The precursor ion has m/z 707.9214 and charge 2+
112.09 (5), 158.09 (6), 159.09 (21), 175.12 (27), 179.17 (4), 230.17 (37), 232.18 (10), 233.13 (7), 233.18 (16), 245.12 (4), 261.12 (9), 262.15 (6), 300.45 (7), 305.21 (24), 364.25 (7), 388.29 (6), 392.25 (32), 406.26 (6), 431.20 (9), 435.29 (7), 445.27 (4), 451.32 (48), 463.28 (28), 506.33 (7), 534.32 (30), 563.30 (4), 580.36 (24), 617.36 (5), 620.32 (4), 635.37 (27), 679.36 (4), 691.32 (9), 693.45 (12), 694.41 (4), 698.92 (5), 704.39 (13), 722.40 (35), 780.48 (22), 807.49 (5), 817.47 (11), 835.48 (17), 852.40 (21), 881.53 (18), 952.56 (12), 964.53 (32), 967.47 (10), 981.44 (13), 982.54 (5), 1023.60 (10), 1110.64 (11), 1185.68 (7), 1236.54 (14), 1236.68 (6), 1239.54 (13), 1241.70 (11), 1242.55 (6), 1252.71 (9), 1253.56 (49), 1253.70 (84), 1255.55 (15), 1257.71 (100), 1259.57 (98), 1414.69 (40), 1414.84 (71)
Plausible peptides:
1. [TMTpro]-SAATSLEK[TMTpro] | almost certain, 99%
Elemental formula: C49[13C]14H109N11[15N]4O20
Theoretical neutral mass: 1413.8324 Da
Precursor error: -3.0 ppm
Explained intensity: 42%
Cleavages seen: 7 of 7
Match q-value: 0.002
Species: Homo sapiens
Residues whose order the peaks leave open: none
Fragment matches:
112.09 5 ?
158.09 6 ?
159.09 21 ?
175.12 27 ?
179.17 4 ?
230.17 37 ?
232.18 10 ?
233.13 7 ?
233.18 16 ?
245.12 4 ?
261.12 9 ?
262.15 6 ?
300.45 7 ?
305.21 24 cleaved tag
364.25 7 a1
388.29 6 ?
392.25 32 b1
406.26 6 ?
431.20 9 ?
435.29 7 a2
445.27 4 b2-H2O
451.32 48 y1
463.28 28 b2
506.33 7 a3
534.32 30 b3
563.30 4 ?
580.36 24 y2
617.36 5 b4-H2O
620.32 4 ?
635.37 27 b4
679.36 4 ?
691.32 9 ?
693.45 12 y3
694.41 4 a5
698.92 5 p-H2O++
704.39 13 b5-H2O
722.40 35 b5
780.48 22 y4
807.49 5 a6
817.47 11 b6-H2O
835.48 17 b6
852.40 21 ?
881.53 18 y5
952.56 12 y6
964.53 32 b7
967.47 10 ?
981.44 13 ?
982.54 5 ?
1023.60 10 y7
1110.64 11 ?
1185.68 7 ?
1236.54 14 ?
1236.68 6 ?
1239.54 13 ?
1241.70 11 ?
1242.55 6 ?
1252.71 9 ?
1253.56 49 ?
1253.70 84 ?
1255.55 15 ?
1257.71 100 ?
1259.57 98 ?
1414.69 40 ?
1414.84 71 p

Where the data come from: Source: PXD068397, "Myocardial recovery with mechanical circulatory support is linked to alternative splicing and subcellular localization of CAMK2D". The sample was prepared from Homo sapiens. Protease used: trypsin. Instrument | Q Exactive HF-X. The software merged each recognised isotope cluster into one peak at charge 1.